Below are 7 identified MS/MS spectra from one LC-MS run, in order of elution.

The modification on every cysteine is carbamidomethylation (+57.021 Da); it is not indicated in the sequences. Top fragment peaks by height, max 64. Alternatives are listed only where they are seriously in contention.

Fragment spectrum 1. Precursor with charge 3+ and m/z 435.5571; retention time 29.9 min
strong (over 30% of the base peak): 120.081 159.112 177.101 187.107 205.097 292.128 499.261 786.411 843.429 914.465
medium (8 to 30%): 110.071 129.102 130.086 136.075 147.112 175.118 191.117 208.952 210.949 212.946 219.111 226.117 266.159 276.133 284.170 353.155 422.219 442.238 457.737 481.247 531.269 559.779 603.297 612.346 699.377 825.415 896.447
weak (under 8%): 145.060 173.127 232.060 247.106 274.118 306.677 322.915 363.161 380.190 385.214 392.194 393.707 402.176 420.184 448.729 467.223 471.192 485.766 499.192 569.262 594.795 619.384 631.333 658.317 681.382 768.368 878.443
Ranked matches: {"VSGFAGSSIGGTHK": "high"}
Monoisotopic mass: 1303.6521 Da | Order not fixed by the main ion series: none
Marked peaks:
* 110.071 = imm(H)
* 120.081 = imm(F)
* 129.102 = y(1)-H2O
* 130.086 = y(1)-NH3
* 145.060 = internal SG
* 147.112 = y(1)
* 159.112 = a(2)
* 177.101 = internal GF-CO
* 187.107 = b(2)
* 191.117 = internal FA-CO
* 205.097 = internal GF
* 219.111 = internal FA
* 226.117 = b(3)-H2O
* 266.159 = y(2)-H2O
* 274.118 = internal SGF-H2O
* 276.133 = internal GFA
* 284.170 = y(2)
* 292.128 = internal SGF
* 306.677 = y(6)^2+
* 353.155 = internal GGTH
* 385.214 = y(3)
* 393.707 = y(8)^2+
* 422.219 = y(9)^2+
* 442.238 = y(4)
* 448.729 = y(10)-H2O^2+
* 457.737 = y(10)^2+
* 481.247 = y(5)-H2O
* 499.261 = y(5)
* 531.269 = y(11)^2+
* 559.779 = y(12)^2+
* 603.297 = y(13)^2+
* 612.346 = y(6)
* 699.377 = y(7)
* 786.411 = y(8)
* 825.415 = y(9)-H2O
* 843.429 = y(9)
* 896.447 = y(10)-H2O
* 914.465 = y(10)

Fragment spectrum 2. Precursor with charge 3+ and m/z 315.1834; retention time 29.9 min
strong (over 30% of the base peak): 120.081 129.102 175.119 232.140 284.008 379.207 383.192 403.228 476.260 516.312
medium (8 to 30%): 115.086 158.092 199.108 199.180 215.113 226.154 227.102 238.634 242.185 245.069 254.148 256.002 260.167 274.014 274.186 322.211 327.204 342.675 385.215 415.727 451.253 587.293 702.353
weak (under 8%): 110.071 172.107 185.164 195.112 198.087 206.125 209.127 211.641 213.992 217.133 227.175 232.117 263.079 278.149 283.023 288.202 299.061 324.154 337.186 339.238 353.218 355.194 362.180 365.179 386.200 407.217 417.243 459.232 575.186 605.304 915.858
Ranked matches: {"LKPEPFGR": "high"}
Monoisotopic mass: 942.5287 Da | Order not fixed by the main ion series: none
Marked peaks:
* 120.081 = imm(F)
* 158.092 = y(1)-NH3
* 175.119 = y(1)
* 199.108 = internal PE-CO
* 215.113 = y(2)-NH3
* 226.154 = internal KP
* 227.102 = internal PE
* 232.140 = y(2)
* 238.634 = y(4)^2+
* 242.185 = b(2)
* 322.211 = b(3)-NH3
* 324.154 = internal PEP
* 337.186 = internal KPE-H2O
* 339.238 = b(3)
* 342.675 = y(6)-H2O^2+
* 355.194 = internal KPE
* 362.180 = y(3)-NH3
* 379.207 = y(3)
* 385.215 = b(7)^2+
* 407.217 = y(7)-NH3^2+
* 415.727 = y(7)^2+
* 451.253 = b(4)-NH3
* 459.232 = y(4)-NH3
* 476.260 = y(4)
* 587.293 = y(5)-H2O
* 605.304 = y(5)
* 702.353 = y(6)

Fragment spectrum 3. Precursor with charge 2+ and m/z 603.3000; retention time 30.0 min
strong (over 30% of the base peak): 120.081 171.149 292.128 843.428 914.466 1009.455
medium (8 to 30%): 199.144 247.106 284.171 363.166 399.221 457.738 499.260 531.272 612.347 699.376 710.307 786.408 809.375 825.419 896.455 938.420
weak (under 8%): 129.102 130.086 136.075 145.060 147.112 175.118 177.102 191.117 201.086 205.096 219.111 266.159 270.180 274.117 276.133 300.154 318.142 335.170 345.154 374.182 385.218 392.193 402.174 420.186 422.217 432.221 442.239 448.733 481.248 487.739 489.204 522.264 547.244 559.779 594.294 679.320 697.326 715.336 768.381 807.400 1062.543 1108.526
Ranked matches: {"SGFAGSSIGGTHK": "high"}
Monoisotopic mass: 1204.5836 Da | Order not fixed by the main ion series: none
Marked peaks:
* 120.081 = imm(F)
* 129.102 = y(1)-H2O
* 130.086 = y(1)-NH3
* 145.060 = b(2)
* 147.112 = y(1)
* 177.102 = internal GF-CO
* 191.117 = internal FA-CO
* 205.096 = internal GF
* 219.111 = internal FA
* 266.159 = y(2)-H2O
* 274.117 = b(3)-H2O
* 276.133 = internal GFA
* 284.171 = y(2)
* 292.128 = b(3)
* 335.170 = a(4)
* 345.154 = b(4)-H2O
* 363.166 = b(4)
* 385.218 = y(3)
* 392.193 = a(5)
* 402.174 = b(5)-H2O
* 420.186 = b(5)
* 422.217 = y(9)^2+
* 442.239 = y(4)
* 448.733 = y(10)-H2O^2+
* 457.738 = y(10)^2+
* 481.248 = y(5)-H2O
* 489.204 = b(6)-H2O
* 499.260 = y(5)
* 522.264 = y(11)-H2O^2+
* 531.272 = y(11)^2+
* 559.779 = y(12)^2+
* 594.294 = p-H2O^2+
* 612.347 = y(6)
* 699.376 = y(7)
* 786.408 = y(8)
* 825.419 = y(9)-H2O
* 843.428 = y(9)
* 896.455 = y(10)-H2O
* 914.466 = y(10)

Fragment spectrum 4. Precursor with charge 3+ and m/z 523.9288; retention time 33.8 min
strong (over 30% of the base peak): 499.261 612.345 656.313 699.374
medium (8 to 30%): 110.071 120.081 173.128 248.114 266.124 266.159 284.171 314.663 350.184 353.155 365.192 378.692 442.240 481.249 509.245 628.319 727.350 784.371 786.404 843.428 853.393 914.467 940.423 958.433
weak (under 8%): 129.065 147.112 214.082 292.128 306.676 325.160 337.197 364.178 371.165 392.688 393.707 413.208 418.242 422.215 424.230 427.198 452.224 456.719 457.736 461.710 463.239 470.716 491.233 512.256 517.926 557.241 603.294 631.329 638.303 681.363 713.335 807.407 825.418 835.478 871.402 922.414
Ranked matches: {"GAHVSGFAGSSIGGTHK": "high"}
Monoisotopic mass: 1568.7696 Da | Order not fixed by the main ion series: G1-A2, G14-T15
Marked peaks:
* 110.071 = imm(H)
* 120.081 = imm(F)
* 129.065 = b(2)
* 147.112 = y(1)
* 248.114 = b(3)-H2O
* 266.124 = b(3)
* 266.159 = y(2)-H2O
* 284.171 = y(2)
* 292.128 = internal SGF
* 306.676 = y(6)^2+
* 337.197 = a(4)
* 353.155 = internal GGTH
* 364.178 = b(8)^2+
* 365.192 = b(4)
* 392.688 = b(9)^2+
* 393.707 = y(8)^2+
* 413.208 = y(9)-H2O^2+
* 422.215 = y(9)^2+
* 424.230 = y(4)-H2O
* 427.198 = b(10)-H2O^2+
* 442.240 = y(4)
* 452.224 = b(5)
* 457.736 = y(10)^2+
* 470.716 = b(11)-H2O^2+
* 481.249 = y(5)-H2O
* 491.233 = b(6)-H2O
* 499.261 = y(5)
* 509.245 = b(6)
* 517.926 = p-H2O^3+
* 603.294 = y(13)^2+
* 612.345 = y(6)
* 628.319 = a(7)
* 638.303 = b(7)-H2O
* 656.313 = b(7)
* 681.363 = y(7)-H2O
* 699.374 = y(7)
* 727.350 = b(8)
* 784.371 = b(9)
* 786.404 = y(8)
* 825.418 = y(9)-H2O
* 843.428 = y(9)
* 853.393 = b(10)-H2O
* 871.402 = b(10)
* 914.467 = y(10)
* 940.423 = b(11)-H2O
* 958.433 = b(11)

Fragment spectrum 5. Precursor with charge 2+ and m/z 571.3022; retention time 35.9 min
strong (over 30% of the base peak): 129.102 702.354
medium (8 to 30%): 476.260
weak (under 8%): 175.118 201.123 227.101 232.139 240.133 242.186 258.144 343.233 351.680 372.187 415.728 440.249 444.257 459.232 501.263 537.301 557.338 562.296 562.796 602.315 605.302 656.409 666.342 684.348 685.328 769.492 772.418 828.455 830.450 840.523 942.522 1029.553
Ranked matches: {"(pyro)-QSLKPEPFGR": "high"}
Monoisotopic mass: 1140.5928 Da | Order not fixed by the main ion series: Q1-L3, P7-F8
Marked peaks:
* 175.118 = y(1)
* 201.123 = internal SL
* 227.101 = internal PE
* 232.139 = y(2)
* 242.186 = internal LK
* 351.680 = y(6)^2+
* 415.728 = y(7)^2+
* 440.249 = b(4)
* 459.232 = y(4)-NH3
* 476.260 = y(4)
* 537.301 = b(5)
* 562.296 = p-H2O^2+
* 562.796 = p-H2O^2+ M+1
* 605.302 = y(5)
* 666.342 = b(6)
* 684.348 = y(6)-H2O
* 685.328 = y(6)-NH3
* 702.354 = y(6)
* 830.450 = y(7)

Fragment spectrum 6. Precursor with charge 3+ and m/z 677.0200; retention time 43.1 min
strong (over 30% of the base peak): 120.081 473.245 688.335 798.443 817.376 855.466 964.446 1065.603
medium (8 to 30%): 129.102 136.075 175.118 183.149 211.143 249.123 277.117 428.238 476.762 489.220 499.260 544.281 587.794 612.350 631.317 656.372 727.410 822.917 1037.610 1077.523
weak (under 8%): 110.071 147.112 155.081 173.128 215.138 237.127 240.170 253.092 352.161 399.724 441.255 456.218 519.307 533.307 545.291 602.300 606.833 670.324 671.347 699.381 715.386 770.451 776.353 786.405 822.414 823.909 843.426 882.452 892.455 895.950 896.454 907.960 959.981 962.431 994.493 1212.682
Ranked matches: {"RITGLDAAGPLFEGSAPSNR": "high"}
Monoisotopic mass: 2028.0389 Da | Order not fixed by the main ion series: R1-D6, P17-N19
Marked peaks:
* 120.081 = imm(F)
* 155.081 = internal GP
* 175.118 = y(1)
* 183.149 = internal PL-CO
* 211.143 = internal PL
* 215.138 = internal IT
* 237.127 = y(4)^2+
* 249.123 = internal FE-CO
* 277.117 = internal FE
* 399.724 = b(8)^2+
* 428.238 = b(9)^2+
* 456.218 = y(4)-NH3
* 473.245 = y(4)
* 476.762 = b(10)^2+
* 533.307 = b(11)^2+
* 544.281 = y(5)
* 587.794 = y(11)^2+
* 606.833 = b(12)^2+
* 631.317 = y(6)
* 656.372 = b(6)
* 670.324 = y(7)-H2O
* 671.347 = p-NH3^3+
* 688.335 = y(7)
* 727.410 = b(7)
* 770.451 = a(8)
* 798.443 = b(8)
* 817.376 = y(8)
* 855.466 = b(9)
* 964.446 = y(9)
* 1037.610 = a(11)
* 1065.603 = b(11)
* 1077.523 = y(10)
* 1212.682 = b(12)

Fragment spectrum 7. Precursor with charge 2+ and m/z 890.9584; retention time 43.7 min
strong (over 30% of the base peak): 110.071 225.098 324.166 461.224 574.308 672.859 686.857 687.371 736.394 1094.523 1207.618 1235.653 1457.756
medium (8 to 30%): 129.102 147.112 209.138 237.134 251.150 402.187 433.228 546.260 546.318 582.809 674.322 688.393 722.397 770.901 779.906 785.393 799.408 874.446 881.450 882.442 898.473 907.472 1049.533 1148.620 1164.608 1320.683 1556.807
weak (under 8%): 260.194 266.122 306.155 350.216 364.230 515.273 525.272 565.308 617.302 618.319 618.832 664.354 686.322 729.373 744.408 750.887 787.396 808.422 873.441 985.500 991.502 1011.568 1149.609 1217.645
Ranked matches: {"SHVHLIGYSLGAHVSGF": "high"}
Monoisotopic mass: 1779.9057 Da | Order not fixed by the main ion series: S1-H2
Marked peaks:
* 110.071 = imm(H)
* 209.138 = internal HV-CO
* 225.098 = b(2)
* 237.134 = internal HV
* 251.150 = internal HL
* 266.122 = internal GAH
* 306.155 = b(3)-H2O
* 324.166 = b(3)
* 350.216 = internal VHL
* 364.230 = internal HLI
* 433.228 = a(4)
* 461.224 = b(4)
* 546.260 = y(5)
* 574.308 = b(5)
* 582.809 = b(11)^2+
* 617.302 = y(6)
* 618.319 = b(12)^2+
* 674.322 = y(7)
* 686.857 = b(13)^2+
* 729.373 = y(14)^2+
* 736.394 = b(14)^2+
* 744.408 = b(7)
* 770.901 = b(15)-H2O^2+
* 779.906 = b(15)^2+
* 787.396 = y(8)
* 799.408 = b(16)-H2O^2+
* 808.422 = b(16)^2+
* 874.446 = y(9)
* 882.442 = p-NH3^2+
* 907.472 = b(8)
* 1094.523 = y(11)
* 1164.608 = b(11)
* 1207.618 = y(12)
* 1217.645 = b(12)-H2O
* 1235.653 = b(12)
* 1320.683 = y(13)
* 1457.756 = y(14)
* 1556.807 = y(15)

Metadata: The sample derives from Homo sapiens. Fragmentation | HCD.